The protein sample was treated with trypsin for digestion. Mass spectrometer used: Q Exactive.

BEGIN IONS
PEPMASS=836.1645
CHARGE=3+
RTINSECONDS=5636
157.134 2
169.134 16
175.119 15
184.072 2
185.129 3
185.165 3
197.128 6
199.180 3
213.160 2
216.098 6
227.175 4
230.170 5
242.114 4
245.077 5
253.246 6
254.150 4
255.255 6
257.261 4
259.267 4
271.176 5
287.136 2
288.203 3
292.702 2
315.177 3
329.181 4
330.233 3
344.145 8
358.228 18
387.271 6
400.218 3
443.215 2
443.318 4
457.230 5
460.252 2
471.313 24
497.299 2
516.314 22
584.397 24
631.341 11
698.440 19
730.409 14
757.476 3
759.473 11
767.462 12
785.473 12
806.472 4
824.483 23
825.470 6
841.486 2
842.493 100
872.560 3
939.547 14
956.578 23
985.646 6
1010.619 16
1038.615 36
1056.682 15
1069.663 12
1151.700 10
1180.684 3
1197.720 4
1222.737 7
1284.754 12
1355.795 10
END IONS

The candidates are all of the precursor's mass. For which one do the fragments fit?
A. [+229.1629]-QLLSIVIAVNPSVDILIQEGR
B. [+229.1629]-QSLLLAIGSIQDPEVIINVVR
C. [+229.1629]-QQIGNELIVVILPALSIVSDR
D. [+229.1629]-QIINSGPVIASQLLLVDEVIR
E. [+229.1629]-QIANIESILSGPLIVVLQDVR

[+229.1629]-QIINSGPVIASQLLLVDEVIR, option D.

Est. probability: 99%
Ions assigned:
b6 842.49
b8 1038.62
b3 584.40
b2 471.31
b6-H2O 824.48
y8 956.58
y4 516.31
b4 698.44
b1 358.23
a8 1010.62
int PV-CO 169.13
y1 175.12
y6 730.41
b7 939.55
b5-H2O 767.46
b5 785.47
y11 1284.75
y9 1069.66
y5 631.34
y12 1355.80
b9 1151.70
int VDE 344.15
b10 1222.74
b6-NH3 825.47
y3 387.27
int SQ 216.10
int PV 197.13
y2-NH3 271.18
tag ion 230.17
int LVDE 457.23
int DE 245.08
int SGP 242.11
int SQL 329.18
int II 227.18
a2 443.32
y10 1197.72
int GPV 254.15
y2 288.20
y10-NH3 1180.68
a5 757.48
a1 330.23
int VI-CO 185.17
int II-CO 199.18
int IA 185.13
int IASQ 400.22
int VI 213.16
int IA-CO 157.13
int VDEV 443.22
int ASQ 287.14